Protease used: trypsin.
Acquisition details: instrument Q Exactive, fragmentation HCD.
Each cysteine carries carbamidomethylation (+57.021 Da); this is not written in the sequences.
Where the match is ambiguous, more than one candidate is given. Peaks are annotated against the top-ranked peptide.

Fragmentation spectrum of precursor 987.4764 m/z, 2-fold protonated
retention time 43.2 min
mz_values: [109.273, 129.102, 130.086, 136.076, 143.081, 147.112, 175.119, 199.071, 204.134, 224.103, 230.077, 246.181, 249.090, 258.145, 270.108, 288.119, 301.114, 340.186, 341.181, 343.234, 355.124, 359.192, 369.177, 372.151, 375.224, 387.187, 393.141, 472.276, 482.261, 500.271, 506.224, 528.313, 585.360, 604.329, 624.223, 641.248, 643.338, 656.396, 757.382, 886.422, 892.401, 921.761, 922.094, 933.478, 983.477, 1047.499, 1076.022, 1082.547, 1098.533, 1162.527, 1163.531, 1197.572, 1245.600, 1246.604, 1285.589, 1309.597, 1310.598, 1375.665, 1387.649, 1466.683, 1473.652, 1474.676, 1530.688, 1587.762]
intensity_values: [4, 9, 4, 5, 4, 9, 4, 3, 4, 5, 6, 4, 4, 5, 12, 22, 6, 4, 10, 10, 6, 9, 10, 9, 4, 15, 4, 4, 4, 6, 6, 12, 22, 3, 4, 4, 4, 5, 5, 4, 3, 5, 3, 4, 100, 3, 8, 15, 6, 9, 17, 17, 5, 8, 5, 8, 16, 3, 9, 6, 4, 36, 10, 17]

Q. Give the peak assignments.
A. 147.112 = y1 | 246.181 = y2 | 343.234 = y3 | 528.313 = y6 | 643.338 = y7 | 757.382 = y8 | 886.422 = y9 | 983.477 = y10 | 1082.547 = y11 | 1197.572 = y12 | 1387.649 = y13 | 1474.676 = y14 | 1587.762 = y15 | 288.119 = b3 | 387.187 = b4 | 500.271 = b5 | 892.401 = b8 | 129.102 = y1-H2O | 130.086 = y1-NH3 | 199.071 = b2-H2O | 270.108 = b3-H2O | 369.177 = b4-H2O | 482.261 = b5-H2O | 359.192 = a4 | 472.276 = a5 | 230.077 = internal ND | 258.145 = internal SAV | 301.114 = internal DGGA | 393.141 = internal SW[+3.9949]D | 506.224 = internal LSW[+3.9949]D

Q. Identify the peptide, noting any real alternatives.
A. ESAVLSW[+3.9949]DVPENDGGAPVK
Confidence: probable, 90%
Other contenders: -

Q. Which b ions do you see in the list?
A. b3, b4, b5 and b8.